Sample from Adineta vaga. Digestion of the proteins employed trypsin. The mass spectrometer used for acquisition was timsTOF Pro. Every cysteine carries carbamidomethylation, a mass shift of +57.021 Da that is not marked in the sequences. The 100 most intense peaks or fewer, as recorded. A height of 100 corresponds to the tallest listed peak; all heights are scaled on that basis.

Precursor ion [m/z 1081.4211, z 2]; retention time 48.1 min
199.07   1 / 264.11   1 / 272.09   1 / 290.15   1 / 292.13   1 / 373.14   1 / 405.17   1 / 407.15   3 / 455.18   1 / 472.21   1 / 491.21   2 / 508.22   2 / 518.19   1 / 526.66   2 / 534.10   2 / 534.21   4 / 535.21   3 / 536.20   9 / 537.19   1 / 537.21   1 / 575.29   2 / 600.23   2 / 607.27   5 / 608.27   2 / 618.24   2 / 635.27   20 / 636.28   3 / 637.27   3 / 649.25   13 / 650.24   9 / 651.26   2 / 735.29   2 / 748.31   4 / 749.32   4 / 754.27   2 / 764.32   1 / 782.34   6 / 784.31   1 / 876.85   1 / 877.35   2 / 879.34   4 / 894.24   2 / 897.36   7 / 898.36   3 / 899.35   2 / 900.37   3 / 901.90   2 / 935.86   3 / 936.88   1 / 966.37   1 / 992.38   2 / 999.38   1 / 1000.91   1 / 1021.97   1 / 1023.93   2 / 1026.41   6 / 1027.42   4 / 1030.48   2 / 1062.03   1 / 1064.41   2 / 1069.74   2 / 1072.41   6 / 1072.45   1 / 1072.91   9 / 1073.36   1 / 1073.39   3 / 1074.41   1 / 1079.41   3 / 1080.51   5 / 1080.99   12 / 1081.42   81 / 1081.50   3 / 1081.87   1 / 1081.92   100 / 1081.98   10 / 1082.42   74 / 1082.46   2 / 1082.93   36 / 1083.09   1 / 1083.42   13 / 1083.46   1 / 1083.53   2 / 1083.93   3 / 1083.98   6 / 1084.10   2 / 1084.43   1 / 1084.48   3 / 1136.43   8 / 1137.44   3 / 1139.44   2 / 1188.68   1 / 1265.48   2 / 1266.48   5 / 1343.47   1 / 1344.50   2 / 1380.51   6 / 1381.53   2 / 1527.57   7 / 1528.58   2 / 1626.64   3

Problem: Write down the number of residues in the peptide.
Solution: 18 amino acid residues.

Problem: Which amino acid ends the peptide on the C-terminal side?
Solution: Arginine (R)

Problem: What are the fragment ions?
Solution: 290.15 (y2), 405.17 (y3), 534.21 (y4), 649.25 (y5), 748.31 (y6), 877.35 (y7), 992.38 (y8), 1079.41 (y9), 1136.43 (y10), 1265.48 (y11), 1380.51 (y12), 1527.57 (y13), 1626.64 (y14), 935.86 (y16^2), 292.13 (b2), 407.15 (b3), 536.20 (b4), 635.27 (b5), 782.34 (b6), 897.36 (b7), 1026.41 (b8), 518.19 (b4-H2O), 618.24 (b5-NH3), 764.32 (b6-H2O), 879.34 (b7-H2O), 607.27 (a5), 1072.41 (parent-H2O^2), 1072.91 (parent-NH3^2), 1081.42 (parent^2), 373.14 (int QDE), 472.21 (int QDEV), 491.21 (int DEVF), 608.27 (a5 iso1), 650.24 (y5 iso1), 898.36 (b7 iso1), 1027.42 (b8 iso1), 1081.92 (parent^2 iso1), 1082.42 (parent^2 iso2), 1082.93 (parent^2 iso3), 1137.44 (y10 iso1), 1528.58 (y13 iso1)

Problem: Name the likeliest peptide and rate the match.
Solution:
#1 YQDEVFDEGSDEVDEDDR 0.99

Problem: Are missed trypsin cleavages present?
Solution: None were missed.

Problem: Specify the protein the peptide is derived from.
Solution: DNA-(apurinic or apyrimidinic site) lyase (OXD698_LOCUS14649, A0A818X913, Adineta steineri), residues 550 to 567 (other genes whose proteins hold it: 7).

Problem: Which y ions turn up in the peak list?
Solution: y2, y3, y4, y5, y6, y7, y8, y9, y10, y11, y12, y13, y14 and y16.

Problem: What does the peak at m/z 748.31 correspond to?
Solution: m/z 748.31 is identified as y6, representing the last 6 residues (VDEDDR), charge 1+.